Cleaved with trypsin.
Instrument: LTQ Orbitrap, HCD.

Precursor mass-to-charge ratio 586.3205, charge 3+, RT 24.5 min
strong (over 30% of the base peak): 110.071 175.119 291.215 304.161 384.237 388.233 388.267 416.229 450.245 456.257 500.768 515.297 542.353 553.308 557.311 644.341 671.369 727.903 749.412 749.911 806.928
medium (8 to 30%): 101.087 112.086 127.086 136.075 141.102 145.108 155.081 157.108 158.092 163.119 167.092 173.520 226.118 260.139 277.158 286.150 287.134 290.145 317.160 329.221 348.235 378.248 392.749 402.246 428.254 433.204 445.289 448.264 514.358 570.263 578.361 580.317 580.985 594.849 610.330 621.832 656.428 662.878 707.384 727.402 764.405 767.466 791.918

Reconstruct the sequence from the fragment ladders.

For precursor m/z 586.3205 and charge 3+: neutral mass 1755.940 Da.

Take water plus a proton (19.018) as the start and read the y series from the C-terminus:
y1 175.119: +156.101 = R
y2 304.161: +129.042 = E
y3 433.204: +129.043 = E
y4 570.263: +137.059 = H
What remains between the final y ion and the whole peptide (MH+)? 1186.68 = an open gap

Beginning at a proton (1.007), read the b ions from the N-terminus:
b1 260.139: +259.132 = D with the terminal +144.10
b2 317.160: +57.021 = G
b3 416.229: +99.069 = V
b4 515.297: +99.068 = V
b5 644.341: +129.044 = E

Given the precursor mass, the b ion at 644.341 and the y ion at 570.263 break bonds that are 543.35 apart: an open gap

Putting the steps together: (+144.10)-DGVVE<gap 543.35>HEER. This is not a full sequence.

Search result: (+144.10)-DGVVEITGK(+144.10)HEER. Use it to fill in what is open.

543.35: ITGK(+144.10), 543.350 by calculation
Calculated mass 1755.936 Da; observed 1755.940 Da.

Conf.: near certain
Ion assignments:
175.119  y1
304.161  y2
433.204  y3
570.263  y4
450.245  y6^2
500.768  y7^2
557.311  y8^2
621.832  y9^2
671.369  y10^2
749.412  y12^2
260.139  b1
317.160  b2
416.229  b3
515.297  b4
644.341  b5
662.878  b10^2
727.402  b11^2
791.918  b12^2
157.108  y1-H2O
158.092  y1-NH3
286.150  y2-H2O
287.134  y2-NH3
388.233  a3
580.317  p-H2O^3
110.071  H immonium
112.086  R-NH3 immonium
145.108  whole tag
727.903  b11^2 13C
749.911  y12^2 13C